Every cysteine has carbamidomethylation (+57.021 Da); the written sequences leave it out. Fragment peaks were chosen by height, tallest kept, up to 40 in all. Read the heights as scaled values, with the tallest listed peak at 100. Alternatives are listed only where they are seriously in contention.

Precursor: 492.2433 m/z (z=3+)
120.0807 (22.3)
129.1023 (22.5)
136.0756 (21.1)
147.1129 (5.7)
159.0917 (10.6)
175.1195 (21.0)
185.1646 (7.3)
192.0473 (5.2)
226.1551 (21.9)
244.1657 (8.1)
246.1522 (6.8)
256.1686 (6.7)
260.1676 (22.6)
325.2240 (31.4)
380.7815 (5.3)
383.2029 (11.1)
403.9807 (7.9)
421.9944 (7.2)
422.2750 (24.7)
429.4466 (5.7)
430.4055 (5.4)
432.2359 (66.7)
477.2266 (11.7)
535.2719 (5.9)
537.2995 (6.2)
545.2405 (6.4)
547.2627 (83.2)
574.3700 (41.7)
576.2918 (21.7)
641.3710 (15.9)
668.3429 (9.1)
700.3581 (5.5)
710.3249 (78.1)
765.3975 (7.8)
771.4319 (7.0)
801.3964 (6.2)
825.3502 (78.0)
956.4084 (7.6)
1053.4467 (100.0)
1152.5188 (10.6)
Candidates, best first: {"PPKVPMDYDWAR": "99%"}
Modified residues: none
Calculated mass: 1473.7075 Da
Backbone bonds with an ion: 9 of 11
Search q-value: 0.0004
Order taken from the database: P1-K3
Identified fragments:
136.0756 imm(Y)
159.0917 imm(W)
175.1195 y1
226.1551 internal PK
246.1522 y2
260.1676 b5(2+)
325.2240 internal PKV
383.2029 b7(2+)
422.2750 b4
432.2359 y3
547.2627 y4
668.3429 internal PKVPMD
710.3249 y5
765.3975 b7
825.3502 y6
956.4084 y7
1053.4467 y8
1152.5188 y9

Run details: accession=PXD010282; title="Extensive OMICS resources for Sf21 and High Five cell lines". The study covers Spodoptera frugiperda and Trichoplusia ni. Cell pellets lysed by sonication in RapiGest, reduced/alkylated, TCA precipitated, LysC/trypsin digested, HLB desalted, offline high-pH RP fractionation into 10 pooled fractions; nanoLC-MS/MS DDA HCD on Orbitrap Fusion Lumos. Experimental condition: strain: High Five; material: cells; extract: tryptic peptides, high pH reversed-phase prefractionated; method: MaxQuant Andromeda peak list, HCD FTMS. Digestion of the proteins employed trypsin. Processing: isotope clusters collapsed and converted to charge 1; other peaks left as measured.